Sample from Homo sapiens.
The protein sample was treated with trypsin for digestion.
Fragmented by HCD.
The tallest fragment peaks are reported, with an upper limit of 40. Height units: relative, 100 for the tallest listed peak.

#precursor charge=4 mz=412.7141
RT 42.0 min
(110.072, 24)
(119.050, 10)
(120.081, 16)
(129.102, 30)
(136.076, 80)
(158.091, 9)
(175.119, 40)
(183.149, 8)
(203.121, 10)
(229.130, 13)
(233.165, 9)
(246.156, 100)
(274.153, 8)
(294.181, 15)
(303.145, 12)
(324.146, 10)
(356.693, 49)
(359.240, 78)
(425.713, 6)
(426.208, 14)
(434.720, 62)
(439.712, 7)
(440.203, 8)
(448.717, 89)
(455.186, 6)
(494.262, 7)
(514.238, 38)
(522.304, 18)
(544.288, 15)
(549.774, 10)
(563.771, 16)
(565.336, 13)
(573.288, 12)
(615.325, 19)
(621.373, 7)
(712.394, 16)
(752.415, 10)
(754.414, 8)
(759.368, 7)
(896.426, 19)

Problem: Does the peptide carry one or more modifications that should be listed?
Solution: No modification to report.

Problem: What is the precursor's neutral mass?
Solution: M = (m/z − 1.00728) × 4 = 1646.827 Da.

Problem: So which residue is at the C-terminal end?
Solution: R, arginine.

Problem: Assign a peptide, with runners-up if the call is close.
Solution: {"KVETDWHMVYLAR": "confident, 99%"}

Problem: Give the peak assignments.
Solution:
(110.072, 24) H immonium
(119.050, 10) none
(120.081, 16) none
(129.102, 30) none
(136.076, 80) Y immonium
(158.091, 9) y1-NH3
(175.119, 40) y1
(183.149, 8) none
(203.121, 10) none
(229.130, 13) y2-NH3
(233.165, 9) none
(246.156, 100) y2
(274.153, 8) none
(294.181, 15) none
(303.145, 12) none
(324.146, 10) internal WH
(356.693, 49) none
(359.240, 78) y3
(425.713, 6) none
(426.208, 14) none
(434.720, 62) none
(439.712, 7) b7-H2O++
(440.203, 8) b7-NH3++
(448.717, 89) b7++
(455.186, 6) internal WHM
(494.262, 7) none
(514.238, 38) b8++
(522.304, 18) y4
(544.288, 15) none
(549.774, 10) none
(563.771, 16) b9++
(565.336, 13) none
(573.288, 12) b5
(615.325, 19) none
(621.373, 7) y5
(712.394, 16) none
(752.415, 10) y6
(754.414, 8) none
(759.368, 7) b6
(896.426, 19) b7

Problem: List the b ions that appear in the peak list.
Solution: b5, b6, b7, b8 and b9.

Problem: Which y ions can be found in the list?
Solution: y1, y2, y3, y4, y5 and y6.